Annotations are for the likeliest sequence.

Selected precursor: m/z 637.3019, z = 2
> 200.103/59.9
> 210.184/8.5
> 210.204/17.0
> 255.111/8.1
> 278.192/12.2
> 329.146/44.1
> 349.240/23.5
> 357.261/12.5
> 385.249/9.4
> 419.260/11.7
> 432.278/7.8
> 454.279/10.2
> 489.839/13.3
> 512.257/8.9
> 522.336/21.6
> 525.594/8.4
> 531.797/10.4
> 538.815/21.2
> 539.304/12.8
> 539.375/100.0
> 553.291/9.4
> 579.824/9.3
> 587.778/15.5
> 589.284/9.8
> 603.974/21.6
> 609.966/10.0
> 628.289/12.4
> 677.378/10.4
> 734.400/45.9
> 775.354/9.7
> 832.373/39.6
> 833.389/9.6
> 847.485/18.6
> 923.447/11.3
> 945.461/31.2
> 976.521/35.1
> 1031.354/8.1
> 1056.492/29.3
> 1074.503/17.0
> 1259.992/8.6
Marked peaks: 200.103 [b2] | 329.146 [b3] | 349.240 [y3] | 432.278 [y4-H3PO4] | 677.378 [y7-H3PO4] | 734.400 [y8-H3PO4] | 775.354 [y7] | 832.373 [y8] | 847.485 [y9-H3PO4] | 945.461 [y9] | 976.521 [y10-H3PO4] | 1056.492 [y10-H2O] | 1074.503 [y10]
Best match: AQELGSSAT(ph)PTK(+4)
Est. probability: 0.75
Next best: AQELGS(ph)SATPTK(+4) (confidence 0.10); AQELGSS(ph)ATPTK(+4) (confidence 0.05)
Too few site-determining ions to place the modification firmly.
Source protein: Unconventional myosin-XVIIIb (MYO18B, Q8IUG5)
Location: 128-139
Species: Homo sapiens
Precursor neutral mass: 1272.589 Da

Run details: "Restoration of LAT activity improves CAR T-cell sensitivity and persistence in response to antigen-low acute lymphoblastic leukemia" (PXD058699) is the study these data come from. Taxon: Homo sapiens. Proteins were digested with trypsin. What were the spectra measured on? Q Exactive HF-X. Processing: isotope clusters collapsed and converted to charge 1; other peaks left as measured.